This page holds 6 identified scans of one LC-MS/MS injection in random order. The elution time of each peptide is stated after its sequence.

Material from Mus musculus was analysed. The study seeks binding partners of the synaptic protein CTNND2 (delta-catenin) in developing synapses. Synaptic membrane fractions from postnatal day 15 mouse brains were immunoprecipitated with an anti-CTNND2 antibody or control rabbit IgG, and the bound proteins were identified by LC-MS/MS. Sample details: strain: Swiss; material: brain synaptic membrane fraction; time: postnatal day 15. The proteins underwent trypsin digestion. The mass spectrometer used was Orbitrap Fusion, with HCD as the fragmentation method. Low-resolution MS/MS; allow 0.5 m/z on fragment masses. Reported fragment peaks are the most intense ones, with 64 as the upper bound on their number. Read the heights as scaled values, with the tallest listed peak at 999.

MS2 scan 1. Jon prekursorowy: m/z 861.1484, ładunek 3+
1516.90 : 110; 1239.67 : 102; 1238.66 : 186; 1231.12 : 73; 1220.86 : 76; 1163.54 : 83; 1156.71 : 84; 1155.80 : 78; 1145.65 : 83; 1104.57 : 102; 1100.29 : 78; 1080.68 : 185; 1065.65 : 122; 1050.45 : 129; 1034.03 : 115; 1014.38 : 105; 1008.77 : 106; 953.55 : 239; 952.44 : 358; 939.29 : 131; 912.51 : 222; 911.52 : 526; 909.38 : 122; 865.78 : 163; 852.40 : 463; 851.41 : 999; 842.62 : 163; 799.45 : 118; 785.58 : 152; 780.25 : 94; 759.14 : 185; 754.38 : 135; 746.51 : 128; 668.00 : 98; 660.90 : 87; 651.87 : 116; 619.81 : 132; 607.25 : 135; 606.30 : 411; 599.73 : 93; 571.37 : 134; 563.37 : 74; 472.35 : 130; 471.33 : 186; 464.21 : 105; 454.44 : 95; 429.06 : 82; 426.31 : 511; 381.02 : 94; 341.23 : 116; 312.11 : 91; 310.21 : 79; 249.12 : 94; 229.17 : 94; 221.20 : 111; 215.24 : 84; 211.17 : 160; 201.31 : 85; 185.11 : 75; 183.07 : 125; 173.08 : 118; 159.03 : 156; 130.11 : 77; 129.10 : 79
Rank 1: KETLVQLVPFFVDITPPGEPLNK
How sure: high, 99%
Also possible: none in contention
What each peak is: y4 = 471.33, y7 +PGE = 754.38, y8 +P = 851.41, y8++ = 426.31, y9 +T = 952.44, y10 +I = 1065.65, b5 = 571.37, b8 +QLV = 911.52, b10 +PF = 1155.80, b11++ +F = 651.87, b13 +VD = 1516.90, b13++ = 759.14, b20++ = 1104.57, y1-H2O = 129.10, y11-NH3 = 1163.54, b3-H2O or b6-H2O++ = 341.23, y8 M+1 = 852.40, b8 M+1 = 912.51, y9 M+1 = 953.55
RT (min): 104.2

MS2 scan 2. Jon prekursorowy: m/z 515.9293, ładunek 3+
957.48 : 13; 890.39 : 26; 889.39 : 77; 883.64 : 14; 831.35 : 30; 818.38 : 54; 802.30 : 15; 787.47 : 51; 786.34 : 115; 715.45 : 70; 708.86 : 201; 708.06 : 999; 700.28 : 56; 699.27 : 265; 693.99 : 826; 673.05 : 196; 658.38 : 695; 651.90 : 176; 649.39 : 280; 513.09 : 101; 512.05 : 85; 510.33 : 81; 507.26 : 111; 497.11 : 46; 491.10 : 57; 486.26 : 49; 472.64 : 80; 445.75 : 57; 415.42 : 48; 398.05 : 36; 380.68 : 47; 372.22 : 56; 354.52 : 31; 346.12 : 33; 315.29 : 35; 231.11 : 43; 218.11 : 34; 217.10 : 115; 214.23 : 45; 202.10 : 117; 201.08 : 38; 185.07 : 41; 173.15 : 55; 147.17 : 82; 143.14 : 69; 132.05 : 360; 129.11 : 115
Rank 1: SNSRNNSSGRAPSVI
How sure: high, 99%
Also possible: none in contention
What each peak is: y1 +I = 132.05, y2 +V = 231.11, y5 +APS = 486.26, y7 +GR = 699.27, y8 +S = 786.34, b2 +SN = 202.10, b7++ = 380.68, b13++ = 658.38, b14++ +V = 708.06, b2-NH3 = 185.07, b13-H2O++ = 649.39, y13++ or b6 = 673.05, y7 M+1 = 700.28, y8 M+1 = 787.47
RT (min): 19.7

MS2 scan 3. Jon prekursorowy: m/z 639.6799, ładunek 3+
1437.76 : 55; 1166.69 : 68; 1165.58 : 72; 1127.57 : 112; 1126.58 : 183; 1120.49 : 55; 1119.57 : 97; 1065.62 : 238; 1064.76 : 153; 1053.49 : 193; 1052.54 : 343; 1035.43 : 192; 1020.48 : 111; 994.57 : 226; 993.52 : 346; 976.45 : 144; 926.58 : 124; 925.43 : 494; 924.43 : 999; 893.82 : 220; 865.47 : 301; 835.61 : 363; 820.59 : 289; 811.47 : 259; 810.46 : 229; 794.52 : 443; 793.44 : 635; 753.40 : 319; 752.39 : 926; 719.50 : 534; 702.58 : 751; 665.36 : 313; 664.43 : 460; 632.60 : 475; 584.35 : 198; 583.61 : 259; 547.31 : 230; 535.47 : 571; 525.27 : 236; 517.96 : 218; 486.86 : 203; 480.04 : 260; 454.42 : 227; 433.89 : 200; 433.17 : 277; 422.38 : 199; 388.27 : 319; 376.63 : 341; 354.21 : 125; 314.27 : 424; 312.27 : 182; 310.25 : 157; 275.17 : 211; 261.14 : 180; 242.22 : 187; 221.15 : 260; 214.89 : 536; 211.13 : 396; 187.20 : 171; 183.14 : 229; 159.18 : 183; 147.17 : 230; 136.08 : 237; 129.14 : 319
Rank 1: KGQPNLNLQMEYLLQK
How sure: high, 99%
Also possible: none in contention
What each peak is: y1 +K = 147.17, y2 +Q = 275.17, y3 +L = 388.27, y5 +YL = 664.43, y6 +E = 793.44, y7 +M = 924.43, y8 +Q = 1052.54, y9 +L = 1165.58, y9++ = 583.61, b3 +KGQ = 314.27, b5 +PN = 525.27, b7 +LN = 752.39, b7++ = 376.63, b8 +L = 865.47, b8++ = 433.17, b9 +Q = 993.52, y1-H2O = 129.14, y8-H2O++ = 517.96, Y immonium = 136.08, b7 M+1 = 753.40, y7 M+1 = 925.43, b9 M+1 = 994.57, y8 M+1 = 1053.49
RT (min): 63.1

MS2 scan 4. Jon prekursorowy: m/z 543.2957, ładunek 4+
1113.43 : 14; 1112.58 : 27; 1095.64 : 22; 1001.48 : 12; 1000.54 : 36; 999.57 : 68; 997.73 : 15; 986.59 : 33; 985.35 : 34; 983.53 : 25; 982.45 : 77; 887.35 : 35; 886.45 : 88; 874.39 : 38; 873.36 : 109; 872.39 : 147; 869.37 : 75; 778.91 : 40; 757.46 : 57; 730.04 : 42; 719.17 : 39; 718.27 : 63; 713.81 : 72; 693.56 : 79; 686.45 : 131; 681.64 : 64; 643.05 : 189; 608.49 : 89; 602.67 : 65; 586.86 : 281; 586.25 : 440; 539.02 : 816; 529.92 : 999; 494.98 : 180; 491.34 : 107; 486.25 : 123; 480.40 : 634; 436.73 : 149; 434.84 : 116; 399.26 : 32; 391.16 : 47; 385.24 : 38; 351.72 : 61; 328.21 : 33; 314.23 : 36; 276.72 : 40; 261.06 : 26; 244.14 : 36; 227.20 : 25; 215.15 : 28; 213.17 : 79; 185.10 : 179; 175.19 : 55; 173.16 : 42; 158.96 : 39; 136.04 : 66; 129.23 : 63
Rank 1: QDGRGTPSSLLVSAVPHHRR
How sure: high, 99%
Also possible: none in contention
What each peak is: y1 +R = 175.19, y5++ = 351.72, y7 +AV = 872.39, y7++ = 436.73, y8++ +S = 480.40, y9++ +V = 529.92, y10++ +L = 586.25, y11++ +L = 643.05, y12++ +S = 686.45, y13++ +S = 730.04, b2 +QD = 244.14, b9 = 886.45, b10 +L = 999.57, b11 +L = 1112.58, y2-NH3 = 314.23, b9-NH3 = 869.37, b9-H2O++ = 434.84, b10-H2O++ = 491.34, a5 = 486.25, prec-H2O++++ = 539.02, b9 M+1 = 887.35, b10 M+1 = 1000.54, b11 M+1 = 1113.43
RT (min): 27.2

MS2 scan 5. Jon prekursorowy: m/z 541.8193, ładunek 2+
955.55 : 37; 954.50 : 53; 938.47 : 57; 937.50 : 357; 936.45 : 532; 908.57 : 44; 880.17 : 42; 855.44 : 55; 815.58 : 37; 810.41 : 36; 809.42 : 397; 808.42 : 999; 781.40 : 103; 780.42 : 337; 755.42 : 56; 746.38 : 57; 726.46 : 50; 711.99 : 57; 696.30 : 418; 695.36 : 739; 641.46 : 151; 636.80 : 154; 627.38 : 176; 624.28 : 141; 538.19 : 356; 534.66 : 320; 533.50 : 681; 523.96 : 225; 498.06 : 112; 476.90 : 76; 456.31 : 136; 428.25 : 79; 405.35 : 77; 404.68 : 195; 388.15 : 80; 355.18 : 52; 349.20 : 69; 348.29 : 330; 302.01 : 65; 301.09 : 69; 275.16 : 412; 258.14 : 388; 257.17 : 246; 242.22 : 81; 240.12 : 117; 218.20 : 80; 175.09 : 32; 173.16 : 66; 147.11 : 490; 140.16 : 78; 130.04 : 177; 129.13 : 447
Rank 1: KEPLRSPQK
How sure: high, 98%
Also possible: none in contention
What each peak is: y1 +K = 147.11, y2 +Q = 275.16, y8 = 954.50, b2 +KE = 258.14, b5 +PLR = 624.28, b7 +SP = 808.42, b8 +Q = 936.45, y1-H2O = 129.13, y2-H2O = 257.17, b2-H2O = 240.12, a8 = 908.57, b7 M+1 = 809.42, b8 M+1 = 937.50, y8 M+1 = 955.55
RT (min): 19.3

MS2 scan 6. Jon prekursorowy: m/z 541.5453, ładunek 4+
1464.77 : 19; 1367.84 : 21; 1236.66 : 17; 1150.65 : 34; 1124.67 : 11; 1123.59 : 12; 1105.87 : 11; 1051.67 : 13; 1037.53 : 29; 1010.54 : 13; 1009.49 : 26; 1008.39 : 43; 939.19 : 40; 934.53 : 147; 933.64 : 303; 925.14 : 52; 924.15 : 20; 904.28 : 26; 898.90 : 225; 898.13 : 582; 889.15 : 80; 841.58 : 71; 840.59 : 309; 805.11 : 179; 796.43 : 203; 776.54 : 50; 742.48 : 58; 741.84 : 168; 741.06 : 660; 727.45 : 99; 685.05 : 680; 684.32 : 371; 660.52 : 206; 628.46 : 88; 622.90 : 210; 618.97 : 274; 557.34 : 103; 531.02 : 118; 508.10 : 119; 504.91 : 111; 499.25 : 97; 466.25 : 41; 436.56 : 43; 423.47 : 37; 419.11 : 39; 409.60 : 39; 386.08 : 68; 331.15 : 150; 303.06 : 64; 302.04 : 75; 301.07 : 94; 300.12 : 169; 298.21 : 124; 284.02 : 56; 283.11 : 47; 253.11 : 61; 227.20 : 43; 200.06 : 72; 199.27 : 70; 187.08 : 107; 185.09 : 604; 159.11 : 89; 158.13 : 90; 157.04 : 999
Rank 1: ALLADAQIMLDHLKNNAPSK
How sure: high, 99%
Also possible: none in contention
What each peak is: y3 +PSK = 331.15, y8++ = 436.56, y9 +H = 1008.39, y9++ = 504.91, y10 +D = 1123.59, y11 +L = 1236.66, y11++ = 618.97, y12 +M = 1367.84, y12++ = 684.32, y13++ +I = 741.06, y14++ +Q = 805.11, y15++ +A = 840.59, y16++ +D = 898.13, y17++ +A = 933.64, y17+++ = 622.90, y18+++ +L = 660.52, b2 +AL = 185.09, b3 +L = 298.21, b8 = 796.43, y5-NH3 = 499.25, y16-H2O++ = 889.15, y19-H2O++ = 1037.53, b5-H2O = 466.25, a2 = 157.04, y9 M+1 = 1009.49
RT (min): 71.7